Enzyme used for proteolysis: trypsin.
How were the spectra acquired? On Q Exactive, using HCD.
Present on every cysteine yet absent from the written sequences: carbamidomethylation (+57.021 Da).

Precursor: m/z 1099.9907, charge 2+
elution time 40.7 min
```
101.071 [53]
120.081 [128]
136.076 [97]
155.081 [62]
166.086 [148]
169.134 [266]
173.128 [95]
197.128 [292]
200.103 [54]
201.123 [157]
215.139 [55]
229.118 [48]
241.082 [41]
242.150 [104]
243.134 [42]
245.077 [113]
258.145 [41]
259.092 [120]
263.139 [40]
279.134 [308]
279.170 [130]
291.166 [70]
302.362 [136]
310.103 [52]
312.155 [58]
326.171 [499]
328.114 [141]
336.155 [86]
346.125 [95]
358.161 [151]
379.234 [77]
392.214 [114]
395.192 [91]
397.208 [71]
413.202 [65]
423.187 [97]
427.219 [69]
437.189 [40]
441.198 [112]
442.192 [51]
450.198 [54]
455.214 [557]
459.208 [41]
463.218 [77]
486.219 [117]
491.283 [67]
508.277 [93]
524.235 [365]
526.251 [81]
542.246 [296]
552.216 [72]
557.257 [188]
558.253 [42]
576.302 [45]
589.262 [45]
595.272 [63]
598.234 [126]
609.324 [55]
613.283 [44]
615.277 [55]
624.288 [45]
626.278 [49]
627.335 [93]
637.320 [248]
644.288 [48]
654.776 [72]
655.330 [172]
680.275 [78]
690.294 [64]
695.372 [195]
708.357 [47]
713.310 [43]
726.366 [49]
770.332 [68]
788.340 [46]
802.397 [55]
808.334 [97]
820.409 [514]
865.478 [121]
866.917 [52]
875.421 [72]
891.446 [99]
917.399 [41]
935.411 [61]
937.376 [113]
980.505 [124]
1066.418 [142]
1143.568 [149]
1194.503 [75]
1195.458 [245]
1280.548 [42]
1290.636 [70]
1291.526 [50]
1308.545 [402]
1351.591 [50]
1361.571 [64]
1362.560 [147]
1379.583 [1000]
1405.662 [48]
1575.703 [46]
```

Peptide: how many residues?
19 residues long.

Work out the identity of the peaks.
166.086 y1; 279.170 y2; 624.288 y5; 820.409 y7; 891.446 y8; 437.189 b4; 552.216 b5; 680.275 b6; 808.334 b7; 937.376 b8; 1066.418 b9; 1195.458 b10; 598.234 b10++; 1308.545 b11; 654.776 b11++; 1379.583 b12; 690.294 b12++; 1575.703 b14; 917.399 b16++; 802.397 y7-H2O; 1291.526 b11-NH3; 1361.571 b12-H2O; 1362.560 b12-NH3; 1280.548 a11; 1351.591 a12; 326.171 int PVE; 328.114 int EES-H2O; 346.125 int EES; 358.161 int VEE; 397.208 int APVE; 455.214 int PVEE; 459.208 int EESL; 542.246 int PVEES; 655.330 int PVEESL; 101.071 imm. Q; 120.081 imm. F

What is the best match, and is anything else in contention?
NAHNDQQEEELAPVEESLF (confidence 90%)

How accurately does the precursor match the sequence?
Computed m/z 1099.9955, giving -4.3 ppm error.

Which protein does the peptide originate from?
Penicillin-binding protein 1A (mrcA, A0A378K646), residues 776 to 794; it is shared, with other genes numbering 5.

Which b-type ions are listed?
b4, b5, b6, b7, b8, b9, b10, b11, b12, b14 and b16.

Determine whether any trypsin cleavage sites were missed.
None.